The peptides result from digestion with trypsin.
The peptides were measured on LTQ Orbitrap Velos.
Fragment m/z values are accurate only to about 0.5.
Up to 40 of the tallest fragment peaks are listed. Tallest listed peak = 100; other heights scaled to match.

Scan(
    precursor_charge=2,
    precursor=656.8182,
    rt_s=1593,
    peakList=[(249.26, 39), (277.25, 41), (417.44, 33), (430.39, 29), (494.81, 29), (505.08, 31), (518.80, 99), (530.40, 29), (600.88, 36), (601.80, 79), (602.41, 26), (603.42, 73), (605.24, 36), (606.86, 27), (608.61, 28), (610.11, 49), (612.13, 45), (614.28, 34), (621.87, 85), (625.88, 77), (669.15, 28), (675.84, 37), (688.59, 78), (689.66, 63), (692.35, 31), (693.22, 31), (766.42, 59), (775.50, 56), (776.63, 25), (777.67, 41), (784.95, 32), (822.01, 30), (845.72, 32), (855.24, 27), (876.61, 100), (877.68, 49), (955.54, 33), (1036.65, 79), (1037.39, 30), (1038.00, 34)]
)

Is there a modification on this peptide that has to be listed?
Yes, as follows: carbamidomethylation on C3.

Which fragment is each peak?
249.26 is a2, 277.25 is b2, 417.44 is y3, 518.80 is y9(2+), 530.40 is y4, 688.59 is y6, 775.50 is y7, 776.63 is y7 M+1, 876.61 is y8, 877.68 is y8 M+1, 1036.65 is y9

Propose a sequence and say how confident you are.
YIC(cam)TSSAIQNR (very high)

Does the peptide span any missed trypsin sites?
None were missed.

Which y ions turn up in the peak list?
y3, y4, y6, y7, y8 and y9.

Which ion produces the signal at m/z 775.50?
m/z 775.50 = y7; the last 7 residues (SSAIQNR), charge 1+.